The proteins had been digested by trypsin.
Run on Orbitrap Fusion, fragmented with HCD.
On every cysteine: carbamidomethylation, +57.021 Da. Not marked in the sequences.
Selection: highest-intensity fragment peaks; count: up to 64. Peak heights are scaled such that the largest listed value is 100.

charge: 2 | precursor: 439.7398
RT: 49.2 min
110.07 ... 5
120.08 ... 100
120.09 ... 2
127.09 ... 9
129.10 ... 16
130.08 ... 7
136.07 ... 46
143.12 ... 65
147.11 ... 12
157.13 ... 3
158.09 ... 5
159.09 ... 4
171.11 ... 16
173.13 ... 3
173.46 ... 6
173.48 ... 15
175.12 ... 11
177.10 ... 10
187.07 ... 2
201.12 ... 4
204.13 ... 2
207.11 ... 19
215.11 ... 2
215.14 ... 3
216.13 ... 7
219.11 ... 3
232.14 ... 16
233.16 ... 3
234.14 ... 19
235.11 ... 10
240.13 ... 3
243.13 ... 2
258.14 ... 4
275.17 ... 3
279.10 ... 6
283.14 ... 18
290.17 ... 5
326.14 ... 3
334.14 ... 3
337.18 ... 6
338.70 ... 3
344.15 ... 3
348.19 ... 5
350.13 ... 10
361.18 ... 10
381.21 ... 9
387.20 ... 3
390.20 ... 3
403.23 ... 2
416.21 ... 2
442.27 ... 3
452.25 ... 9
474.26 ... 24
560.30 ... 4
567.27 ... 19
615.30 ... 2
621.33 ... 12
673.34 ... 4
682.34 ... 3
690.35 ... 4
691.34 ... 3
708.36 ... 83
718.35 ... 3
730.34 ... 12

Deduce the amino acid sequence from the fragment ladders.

The precursor at m/z 439.7398, charge 2+, has a neutral mass of 877.465 Da.

With water plus a proton (19.018) as the starting point, the y ladder from the C-terminus reads:
y1 175.12: +156.10 = R
y2 232.14: +57.02 = G
y3 361.18: +129.04 = E
y4 474.26: +113.08 = L/I
y5 621.33: +147.07 = F
y6 708.36: +87.03 = S
From the final y ion to the full peptide (MH+): 170.11 = a gap (could be A + V, or G + L/I, in either order)

b series, read from the N-terminus, beginning at a proton (1.007):
b2 171.11: +170.10 = a gap (could be A + V, or G + L/I, in either order)
b3 258.14: +87.03 = S

Result: [170.10 Da]SFLEGR, incomplete where a mass is shown. L is written for L/I.

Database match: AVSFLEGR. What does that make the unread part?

AV accounts for the 170.10 gap (calc. 170.106).
Its calculated mass is 877.466 Da, and the precursor gives 877.465.

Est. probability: 0.99
Annotation: 175.12: y1+; 232.14: y2+; 361.18: y3+; 474.26: y4+; 621.33: y5+; 708.36: y6+; 171.11: b2+; 258.14: b3+; 158.09: y1-NH3+; 215.11: y2-NH3+; 344.15: y3-NH3+; 690.35: y6-H2O+; 691.34: y6-NH3+; 240.13: b3-H2O+; 387.20: b4-H2O+; 143.12: a2+; 187.07: int(EG); 207.11: int(SF-CO); 215.14: int(LE-CO); 235.11: int(SF); 243.13: int(LE); 348.19: int(SFL); 390.20: int(FLE); 120.08: imm(F)
Further peaks fit a co-eluting peptide: FYDAFSK, charge 2, m/z 439.21; its peaks: 147.11: y1+; 234.14: y2+; 381.21: y3+; 452.25: y4+; 567.27: y5+; 730.34: y6+